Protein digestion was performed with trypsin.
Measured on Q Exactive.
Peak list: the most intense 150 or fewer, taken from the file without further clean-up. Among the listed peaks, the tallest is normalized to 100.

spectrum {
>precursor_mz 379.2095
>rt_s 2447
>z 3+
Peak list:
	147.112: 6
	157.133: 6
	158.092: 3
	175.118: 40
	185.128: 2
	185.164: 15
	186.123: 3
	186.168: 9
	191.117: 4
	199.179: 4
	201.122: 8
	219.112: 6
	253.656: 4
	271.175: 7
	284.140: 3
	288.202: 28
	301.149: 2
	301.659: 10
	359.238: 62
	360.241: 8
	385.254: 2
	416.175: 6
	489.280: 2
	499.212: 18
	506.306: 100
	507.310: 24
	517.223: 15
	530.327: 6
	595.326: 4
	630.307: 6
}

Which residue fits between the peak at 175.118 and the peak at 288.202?
A difference of 113.084 is observed; it matches leucine or isoleucine (L/I), residue mass 113.084.

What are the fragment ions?
y1 175.118 | y2 288.202 | y3 359.238 | y4 506.306 | y4 2+ 253.656 | b2 186.123 | b3 301.149 | b4 416.175 | b5 517.223 | b6 630.307 | y1-NH3 158.092 | y2-NH3 271.175 | y4-NH3 489.280 | b5-H2O 499.212 | AL-CO internal 157.133 | AL internal 185.128 | FA-CO internal 191.117 | FA internal 219.112 | y3 M+1 360.241 | y4 M+1 507.310

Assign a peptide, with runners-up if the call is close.
GKDDTLFALR
Probability: 99%
Alternatives: none

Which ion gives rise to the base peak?
The ion y4 gives the peak at m/z 506.306; it corresponds to the last 4 residues (FALR), charge 1+.